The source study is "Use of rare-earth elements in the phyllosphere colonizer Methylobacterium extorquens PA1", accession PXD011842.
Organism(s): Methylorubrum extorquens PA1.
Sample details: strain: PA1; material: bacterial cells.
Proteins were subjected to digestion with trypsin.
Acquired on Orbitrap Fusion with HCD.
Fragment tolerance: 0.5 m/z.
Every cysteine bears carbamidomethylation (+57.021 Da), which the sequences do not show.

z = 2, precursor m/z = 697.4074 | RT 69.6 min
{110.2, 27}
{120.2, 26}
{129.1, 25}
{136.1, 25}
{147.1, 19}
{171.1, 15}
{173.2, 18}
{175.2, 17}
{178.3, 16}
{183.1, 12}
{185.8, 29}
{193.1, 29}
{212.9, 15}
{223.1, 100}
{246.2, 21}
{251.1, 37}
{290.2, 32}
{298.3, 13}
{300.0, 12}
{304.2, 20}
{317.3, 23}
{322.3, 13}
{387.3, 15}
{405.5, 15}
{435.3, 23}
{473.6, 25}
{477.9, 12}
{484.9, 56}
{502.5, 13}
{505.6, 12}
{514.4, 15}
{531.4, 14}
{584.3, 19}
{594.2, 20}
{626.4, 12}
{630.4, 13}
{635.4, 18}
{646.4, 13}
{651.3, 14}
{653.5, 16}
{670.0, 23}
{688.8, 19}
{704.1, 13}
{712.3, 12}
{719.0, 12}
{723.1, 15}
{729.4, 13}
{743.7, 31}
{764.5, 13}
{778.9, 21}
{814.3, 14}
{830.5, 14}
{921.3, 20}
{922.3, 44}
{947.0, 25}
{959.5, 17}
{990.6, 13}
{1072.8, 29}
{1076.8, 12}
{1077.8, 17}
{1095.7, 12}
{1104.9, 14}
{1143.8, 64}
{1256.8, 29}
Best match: HIALEEAVTLLGK (prob. 0.99)
Modified residues: none; Molecular formula: C63H108N16O19; Bond coverage: 9 of 12; Protein's organism: Methylorubrum extorquens; Observed mass: 1392.800 Da
Ions assigned:
{110.2, 27} "?"
{120.2, 26} "?"
{129.1, 25} "y1-H2O"
{136.1, 25} "?"
{147.1, 19} "y1"
{171.1, 15} "?"
{173.2, 18} "?"
{175.2, 17} "?"
{178.3, 16} "?"
{183.1, 12} "?"
{185.8, 29} "?"
{193.1, 29} "?"
{212.9, 15} "?"
{223.1, 100} "a2"
{246.2, 21} "?"
{251.1, 37} "b2"
{290.2, 32} "?"
{298.3, 13} "?"
{300.0, 12} "?"
{304.2, 20} "b3-H2O"
{317.3, 23} "y3"
{322.3, 13} "b3"
{387.3, 15} "?"
{405.5, 15} "?"
{435.3, 23} "b4"
{473.6, 25} "?"
{477.9, 12} "?"
{484.9, 56} "?"
{502.5, 13} "?"
{505.6, 12} "?"
{514.4, 15} "y5-NH3"
{531.4, 14} "y5"
{584.3, 19} "?"
{594.2, 20} "?"
{626.4, 12} "?"
{630.4, 13} "y6"
{635.4, 18} "?"
{646.4, 13} "?"
{651.3, 14} "?"
{653.5, 16} "?"
{670.0, 23} "?"
{688.8, 19} "?"
{704.1, 13} "?"
{712.3, 12} "?"
{719.0, 12} "?"
{723.1, 15} "?"
{729.4, 13} "?"
{743.7, 31} "?"
{764.5, 13} "b7"
{778.9, 21} "?"
{814.3, 14} "?"
{830.5, 14} "y8"
{921.3, 20} "?"
{922.3, 44} "?"
{947.0, 25} "?"
{959.5, 17} "y9"
{990.6, 13} "?"
{1072.8, 29} "?"
{1076.8, 12} "?"
{1077.8, 17} "b10"
{1095.7, 12} "?"
{1104.9, 14} "?"
{1143.8, 64} "y11"
{1256.8, 29} "y12"